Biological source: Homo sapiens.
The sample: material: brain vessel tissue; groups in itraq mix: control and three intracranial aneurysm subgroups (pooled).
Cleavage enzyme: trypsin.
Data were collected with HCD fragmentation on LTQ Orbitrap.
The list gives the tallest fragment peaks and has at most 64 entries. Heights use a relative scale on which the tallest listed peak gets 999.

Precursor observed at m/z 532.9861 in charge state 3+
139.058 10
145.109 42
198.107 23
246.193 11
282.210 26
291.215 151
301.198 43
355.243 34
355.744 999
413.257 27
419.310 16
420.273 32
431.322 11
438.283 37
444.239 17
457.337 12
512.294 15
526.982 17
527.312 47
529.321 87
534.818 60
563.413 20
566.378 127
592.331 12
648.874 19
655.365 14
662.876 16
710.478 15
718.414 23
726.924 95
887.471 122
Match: [+144.1021]-RLDGSVDFK[+144.1021]K[+144.1021]
Match confidence: 0.99
Modified residues: an iTRAQ 4-plex tag on the N-terminus, an iTRAQ 4-plex tag on K9 and an iTRAQ 4-plex tag on K10
Precursor error: +0.3 ppm
Explained intensity: 79%
Cleavages seen: 7 of 9
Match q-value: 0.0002
Source protein: Fibrinogen gamma chain (FGG, P02679)
Residues: 223-232
Protein's organism: Homo sapiens
Observed mass: 1595.936 Da
Order not fixed by the main ion series: G4-V6
Assignments: y3^2+ (355.744); y1 (291.215); b7 (887.471); b3 (529.321); y7^2+ (534.818); p-NH3^3+ (527.312); intact tag (145.109); int FK[+144.1021] (420.273); y4^2+ (413.257); y2^2+ (282.210); y2 (563.413); y9^2+ (648.874); b7^2+ (444.239); p-H2O^3+ (526.982); b3-NH3 (512.294); y3 (710.478); b5-H2O (655.365); y8^2+ (592.331)